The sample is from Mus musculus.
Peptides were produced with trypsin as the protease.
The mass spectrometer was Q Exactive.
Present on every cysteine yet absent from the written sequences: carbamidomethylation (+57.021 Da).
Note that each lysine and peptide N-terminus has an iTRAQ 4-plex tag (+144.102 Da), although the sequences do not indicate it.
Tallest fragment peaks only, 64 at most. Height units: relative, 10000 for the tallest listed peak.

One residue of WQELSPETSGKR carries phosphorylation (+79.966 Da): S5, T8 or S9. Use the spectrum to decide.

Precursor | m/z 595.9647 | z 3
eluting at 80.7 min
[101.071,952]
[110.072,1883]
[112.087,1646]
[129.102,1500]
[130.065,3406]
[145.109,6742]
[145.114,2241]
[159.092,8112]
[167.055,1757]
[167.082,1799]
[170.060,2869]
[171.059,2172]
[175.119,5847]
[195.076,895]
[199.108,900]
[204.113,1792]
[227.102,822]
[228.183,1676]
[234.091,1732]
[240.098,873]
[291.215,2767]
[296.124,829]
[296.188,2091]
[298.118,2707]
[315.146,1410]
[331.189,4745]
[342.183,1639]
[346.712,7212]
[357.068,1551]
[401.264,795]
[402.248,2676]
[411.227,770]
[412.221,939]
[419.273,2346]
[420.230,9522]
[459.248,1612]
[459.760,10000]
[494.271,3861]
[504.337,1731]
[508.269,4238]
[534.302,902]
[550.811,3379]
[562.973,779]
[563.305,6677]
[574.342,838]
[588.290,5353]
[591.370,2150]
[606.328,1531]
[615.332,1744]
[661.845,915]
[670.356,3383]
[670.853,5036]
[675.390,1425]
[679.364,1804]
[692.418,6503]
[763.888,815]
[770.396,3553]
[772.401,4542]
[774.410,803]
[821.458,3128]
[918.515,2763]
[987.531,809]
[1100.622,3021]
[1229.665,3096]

Supporting ion data: y5++ at 346.712, y7++ at 459.760 and y5 at 692.418. Fit: S5, not T8. Ion evidence (y5++ at 346.712, y7++ at 459.760 and y5 at 692.418) fits S5, not S9. WQELS[+79.9663]PETSGKR, modified at S5.

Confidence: secure
Fragment annotation: 459.760 (y7++), 159.092 (W immonium), 346.712 (y5++), 145.109 (cleaved tag), 563.305 (precursor-H3PO4+++), 692.418 (y5), 175.119 (y1), 588.290 (b3), 331.189 (b1), 494.271 (y8-H3PO4++), 770.396 (b5-H3PO4), 550.811 (y9-H3PO4++), 821.458 (y6), 1229.665 (y10-H3PO4), 1100.622 (y9-H3PO4), 918.515 (y7), 591.370 (y4), 296.188 (y4++), 679.364 (y11-H3PO4++), 615.332 (y10-H3PO4++), 504.337 (y3), 112.087 (R-NH3 immonium), 459.248 (b2), 675.390 (y5-NH3), 101.071 (Q immonium), 199.108 (int. PE-CO), 574.342 (y4-NH3), 227.102 (int. PE), 987.531 (y8-H3PO4)